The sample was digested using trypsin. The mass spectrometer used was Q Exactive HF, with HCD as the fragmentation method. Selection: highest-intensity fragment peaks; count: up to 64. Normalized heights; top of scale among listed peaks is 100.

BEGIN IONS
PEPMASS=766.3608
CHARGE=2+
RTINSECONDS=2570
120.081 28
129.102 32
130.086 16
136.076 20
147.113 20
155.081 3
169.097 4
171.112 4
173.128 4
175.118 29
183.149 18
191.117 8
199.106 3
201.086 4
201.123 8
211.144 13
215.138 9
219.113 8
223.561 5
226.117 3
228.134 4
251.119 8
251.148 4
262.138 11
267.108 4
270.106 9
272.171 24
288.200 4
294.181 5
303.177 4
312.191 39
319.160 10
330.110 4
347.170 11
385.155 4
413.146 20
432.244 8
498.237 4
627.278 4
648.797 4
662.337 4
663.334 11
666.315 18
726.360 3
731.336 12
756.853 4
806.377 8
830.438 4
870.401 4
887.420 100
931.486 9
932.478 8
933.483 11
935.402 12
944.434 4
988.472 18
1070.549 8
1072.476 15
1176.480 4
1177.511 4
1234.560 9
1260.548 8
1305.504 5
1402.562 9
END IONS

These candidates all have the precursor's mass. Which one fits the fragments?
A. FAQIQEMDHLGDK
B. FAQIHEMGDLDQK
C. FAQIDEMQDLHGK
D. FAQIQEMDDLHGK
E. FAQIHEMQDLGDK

The answer is E. Matched b and y ions stand at 7 for A, 7 for B, 4 for C, 4 for D and 10 for E.

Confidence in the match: 99%
Fragment annotation:
120.081,imm(F)
129.102,y1-H2O
130.086,y1-NH3
147.113,y1
191.117,a2
219.113,b2
262.138,y2
319.160,y3
347.170,b3
432.244,y4
627.278,b11-NH3++
648.797,y11-NH3++
726.360,b6
806.377,y7
935.402,y8
1072.476,y9